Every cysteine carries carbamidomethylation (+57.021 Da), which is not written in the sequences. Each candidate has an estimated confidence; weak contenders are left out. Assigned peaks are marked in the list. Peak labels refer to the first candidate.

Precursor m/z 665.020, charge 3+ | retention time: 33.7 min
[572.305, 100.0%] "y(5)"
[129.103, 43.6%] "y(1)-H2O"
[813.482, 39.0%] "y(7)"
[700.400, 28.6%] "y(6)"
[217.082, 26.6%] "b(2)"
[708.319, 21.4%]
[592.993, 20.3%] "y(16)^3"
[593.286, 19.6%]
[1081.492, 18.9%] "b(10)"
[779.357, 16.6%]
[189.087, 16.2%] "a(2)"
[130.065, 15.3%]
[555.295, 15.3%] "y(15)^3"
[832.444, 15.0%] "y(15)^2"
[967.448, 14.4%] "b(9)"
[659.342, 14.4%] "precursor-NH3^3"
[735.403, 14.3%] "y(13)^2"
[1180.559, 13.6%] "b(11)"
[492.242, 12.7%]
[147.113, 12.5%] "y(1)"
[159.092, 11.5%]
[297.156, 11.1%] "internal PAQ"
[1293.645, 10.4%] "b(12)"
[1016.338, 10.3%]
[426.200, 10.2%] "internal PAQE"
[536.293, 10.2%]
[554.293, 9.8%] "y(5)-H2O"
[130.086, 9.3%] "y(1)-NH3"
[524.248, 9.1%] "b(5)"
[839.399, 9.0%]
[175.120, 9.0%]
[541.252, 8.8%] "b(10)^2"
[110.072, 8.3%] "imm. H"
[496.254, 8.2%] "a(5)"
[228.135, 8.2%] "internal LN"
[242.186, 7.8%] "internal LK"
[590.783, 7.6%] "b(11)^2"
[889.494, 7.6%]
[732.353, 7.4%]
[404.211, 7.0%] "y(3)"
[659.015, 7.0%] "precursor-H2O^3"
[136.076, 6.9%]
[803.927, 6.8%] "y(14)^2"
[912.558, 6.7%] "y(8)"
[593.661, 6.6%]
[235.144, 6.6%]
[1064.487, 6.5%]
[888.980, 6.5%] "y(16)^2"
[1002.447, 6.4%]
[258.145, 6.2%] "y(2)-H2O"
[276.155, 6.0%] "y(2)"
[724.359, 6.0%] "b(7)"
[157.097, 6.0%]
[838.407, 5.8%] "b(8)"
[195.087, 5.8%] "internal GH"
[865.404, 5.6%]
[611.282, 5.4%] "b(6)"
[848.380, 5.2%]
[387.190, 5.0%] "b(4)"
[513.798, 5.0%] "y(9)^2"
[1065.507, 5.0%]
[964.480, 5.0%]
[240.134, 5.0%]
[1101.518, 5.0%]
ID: SELGHSLNENVLKPAQEK
ID confidence: 0.99
Calculated mass: 1992.0276 Da | Backbone bonds with an ion: 15 of 17 | From protein: ADP-ribosylation factor GTPase-activating protein 1 (ARFGAP1, Q8N6T3) | Organism: Homo sapiens

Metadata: Species: Homo sapiens. Fragmentation technique: HCD.